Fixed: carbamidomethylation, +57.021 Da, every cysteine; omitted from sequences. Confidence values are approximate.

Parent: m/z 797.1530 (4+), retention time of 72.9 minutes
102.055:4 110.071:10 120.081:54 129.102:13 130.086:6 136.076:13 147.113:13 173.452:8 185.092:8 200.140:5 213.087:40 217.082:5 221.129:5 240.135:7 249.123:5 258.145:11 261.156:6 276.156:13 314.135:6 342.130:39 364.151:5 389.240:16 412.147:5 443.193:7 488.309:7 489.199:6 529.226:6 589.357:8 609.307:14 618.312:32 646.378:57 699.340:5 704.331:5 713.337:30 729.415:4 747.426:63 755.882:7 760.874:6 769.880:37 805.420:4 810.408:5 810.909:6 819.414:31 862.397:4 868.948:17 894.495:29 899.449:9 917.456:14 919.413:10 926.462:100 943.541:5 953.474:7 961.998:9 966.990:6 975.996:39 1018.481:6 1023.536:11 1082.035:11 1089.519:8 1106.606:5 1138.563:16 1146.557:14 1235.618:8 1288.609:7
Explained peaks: 147.11 y1 +K; 276.16 y2 +E; 389.24 y3 +I; 488.31 y4 +V; 589.36 y5 +T; 646.38 y6 +G; 747.43 y7 +T; 894.50 y8 +F; 1023.54 y9 +E; 1138.56 y10 +D; 1235.62 y11 +P; 618.31 y11++; 529.23 b5; 899.45 b8 +KLE; 1288.61 b11 +PYE; 713.34 b12++ +H; 769.88 b13++ +L; 819.41 b14++ +V; 868.95 b15++ +V; 926.46 b16++ +D; 976.00 b17++ +V; 1082.04 b19++ +PD; 1146.56 b20++ +E; 129.10 y1-H2O; 130.09 y1-NH3; 258.15 y2-H2O; 729.42 y7-H2O; 609.31 y11-H2O++; 412.15 b4-H2O; 704.33 b12-H2O++; 760.87 b13-H2O++; 810.41 b14-H2O++; 917.46 b16-H2O++; 966.99 b17-H2O++; 102.06 a1; 185.09 int(PD-CO); 213.09 int(PD); 221.13 int(FT-CO); 249.12 int(FT); 342.13 int(PDE); 489.20 int(PDEF); 110.07 imm(H); 120.08 imm(F); 136.08 imm(Y); 810.91 b14-H2O++ isotope
Candidate: EENGVKLEPYEHLVVDVPDEFTGTVIEK 99%
Calculated monoisotopic mass: 3184.5816 Da | Precursor error: +0.4 ppm | Share of listed intensity explained: 88% | Bond coverage: 19 of 27 | Protein: Large ribosomal subunit assembly factor BipA (bipA, A0AA86ARL8) | Protein positions: 389-416 | Observed mass: 3184.583 Da

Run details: The study covers Sulfurospirillum multivorans and Sulfurospirillum cavolei NBRC 109482. Digest: trypsin. Fragmentation by HCD; spectra measured on Orbitrap Fusion.